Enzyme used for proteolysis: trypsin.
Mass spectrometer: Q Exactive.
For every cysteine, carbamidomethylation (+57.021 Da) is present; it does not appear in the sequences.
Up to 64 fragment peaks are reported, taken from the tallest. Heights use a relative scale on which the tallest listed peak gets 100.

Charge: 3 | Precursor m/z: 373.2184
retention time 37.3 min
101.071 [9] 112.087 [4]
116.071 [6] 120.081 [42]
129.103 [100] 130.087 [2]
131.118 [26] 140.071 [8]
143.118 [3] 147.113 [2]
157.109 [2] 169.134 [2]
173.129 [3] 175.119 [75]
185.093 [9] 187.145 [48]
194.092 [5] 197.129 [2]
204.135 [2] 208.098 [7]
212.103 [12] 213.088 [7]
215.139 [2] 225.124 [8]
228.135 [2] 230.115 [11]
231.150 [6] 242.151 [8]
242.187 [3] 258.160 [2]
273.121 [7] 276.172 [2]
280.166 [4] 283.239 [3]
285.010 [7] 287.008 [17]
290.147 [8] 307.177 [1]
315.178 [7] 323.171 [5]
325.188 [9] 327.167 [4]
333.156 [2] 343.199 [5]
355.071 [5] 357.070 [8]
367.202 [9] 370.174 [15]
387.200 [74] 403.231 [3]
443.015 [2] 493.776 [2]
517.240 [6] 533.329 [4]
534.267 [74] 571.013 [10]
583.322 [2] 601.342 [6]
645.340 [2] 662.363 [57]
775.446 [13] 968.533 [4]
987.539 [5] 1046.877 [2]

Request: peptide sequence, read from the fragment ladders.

The precursor is at m/z 373.2184, its charge is 3+, and its neutral mass is 1116.633 Da.

The y series goes from the C-terminus, and its starting value is water plus a proton (19.018):
y1 175.119: +156.101 = R
y2 290.147: +115.028 = D
y3 387.200: +97.053 = P
y4 534.267: +147.067 = F
y5 662.363: +128.096 = K
y6 775.446: +113.083 = L/I
Subtract the last y ion from the whole peptide (MH+): 342.19 = possibly R + W (order not shown)

b ladder, read from the N-terminal end, beginning with a proton (1.007):
b2 242.151: +241.144 = possibly L/I + Q (order not shown)
b3 343.199: +101.048 = T

That gives {241.144}TLKFPDR; these steps do not settle the rest. Each L may be isoleucine.

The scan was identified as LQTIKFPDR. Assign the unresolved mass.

The gap of 241.144 is LQ, calculated 241.143.
Total: 1116.629 Da calculated, 1116.633 Da from the precursor.

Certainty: confident, 99%
Explained peaks: 101.071 is Q immonium | 112.087 is R-NH3 immonium | 120.081 is F immonium | 157.109 is y1-H2O | 175.119 is y1 | 185.093 is internal PD-CO | 187.145 is internal TI-CO | 197.129 is internal TI-H2O | 212.103 is internal QT-H2O | 213.088 is internal PD | 215.139 is internal TI | 225.124 is b2-NH3 | 230.115 is internal QT | 242.151 is b2 | 242.187 is internal IK | 273.121 is y2-NH3 | 276.172 is internal KF | 290.147 is y2 | 323.171 is y5-NH3^2 | 325.188 is b3-H2O | 343.199 is b3 | 370.174 is y3-NH3 | 387.200 is y3 | 493.776 is y8-H2O^2 | 517.240 is y4-NH3 | 534.267 is y4 | 645.340 is y5-NH3 | 662.363 is y5 | 775.446 is y6